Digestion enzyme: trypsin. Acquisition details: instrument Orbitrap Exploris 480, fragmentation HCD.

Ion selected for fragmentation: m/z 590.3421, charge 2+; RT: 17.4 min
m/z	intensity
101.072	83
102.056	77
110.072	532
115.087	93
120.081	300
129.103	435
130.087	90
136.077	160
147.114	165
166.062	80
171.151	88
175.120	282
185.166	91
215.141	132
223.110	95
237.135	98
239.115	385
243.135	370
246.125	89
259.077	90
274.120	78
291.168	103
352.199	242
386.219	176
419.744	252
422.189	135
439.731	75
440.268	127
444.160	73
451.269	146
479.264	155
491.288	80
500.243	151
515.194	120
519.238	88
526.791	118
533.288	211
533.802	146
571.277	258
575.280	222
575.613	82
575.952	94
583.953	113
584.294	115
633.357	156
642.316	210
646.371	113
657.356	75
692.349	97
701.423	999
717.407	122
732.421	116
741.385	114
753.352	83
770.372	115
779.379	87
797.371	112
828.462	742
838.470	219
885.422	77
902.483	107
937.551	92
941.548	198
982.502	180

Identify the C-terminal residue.
Lysine, i.e. K.

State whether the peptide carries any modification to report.
No modification to report.

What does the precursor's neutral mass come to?
Applying (m/z − 1.00728) × 2 yields 1178.670 Da.

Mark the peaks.
* 147.114 = y1
* 291.168 = y3
* 491.288 = y5
* 701.423 = y7
* 419.744 = y8 2+
* 937.551 = y9
* 533.802 = y10 2+
* 243.135 = b2
* 479.264 = b4
* 129.103 = y1-H2O
* 130.087 = y1-NH3
* 215.141 = a2
* 451.269 = a4
* 102.056 = imm. E
* 110.072 = imm. H

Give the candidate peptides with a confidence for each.
IEVHPLSIGSK
Match confidence: almost certain
Competing matches: none
Probably co-isolated: KVKHETSLEFNSADQAAGMHR, charge 4, m/z 589.79; its peaks: y1 175.120, y4 500.243, y5 571.277, y6 642.316, y7 770.372